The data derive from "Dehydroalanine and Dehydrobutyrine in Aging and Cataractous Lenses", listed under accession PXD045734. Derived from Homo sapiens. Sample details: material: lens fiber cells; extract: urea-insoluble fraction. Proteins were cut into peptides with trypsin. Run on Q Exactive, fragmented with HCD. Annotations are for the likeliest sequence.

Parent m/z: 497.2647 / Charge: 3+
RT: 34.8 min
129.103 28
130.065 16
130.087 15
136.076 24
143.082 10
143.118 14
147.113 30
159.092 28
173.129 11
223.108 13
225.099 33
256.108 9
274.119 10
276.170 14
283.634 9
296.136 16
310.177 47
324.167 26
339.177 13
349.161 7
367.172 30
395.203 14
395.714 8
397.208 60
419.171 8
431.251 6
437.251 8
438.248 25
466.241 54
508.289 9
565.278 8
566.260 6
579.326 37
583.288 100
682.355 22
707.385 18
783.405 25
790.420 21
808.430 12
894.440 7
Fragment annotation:
y1 +K 147.113
y2 +Y 310.177
y3 +S 397.208
y4 +W 583.288
y5 +V 682.355
y6 +T 783.405
b2 +AA 143.082
b4 +SH 367.172
b5 +V 466.241
b6 +L 579.326
b7 +Q 707.385
b8 +T 808.430
y1-18 129.103
y1-17 130.087
y4-18 565.278
y4-17 566.260
y4-17(2+) 283.634
y7-17 894.440
b4-18 349.161
b8-18 790.420
b8-18(2+) 395.714
a4 339.177
a5 438.248
internal SH 225.099
internal WS-18 256.108
internal WS 274.119
internal ASH 296.136
internal SHV 324.167
internal ASHV 395.203
internal SHVL 437.251
imm(Y) 136.076
imm(W) 159.092
Peptide: AASHVLQTVWSYK (prob. 0.99)
Modified residues: none; Molecular formula: C69H104N18O19; Theoretical neutral mass: 1488.7725 Da; Precursor mass error: -0.2 ppm; Explained intensity: 89%; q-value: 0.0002; Protein: Splicing regulator ARVCF (ARVCF, O00192); Position in protein: 821-833; Protein's organism: Homo sapiens; Observed mass: 1488.772 Da; Order not fixed by the main ion series: S3-H4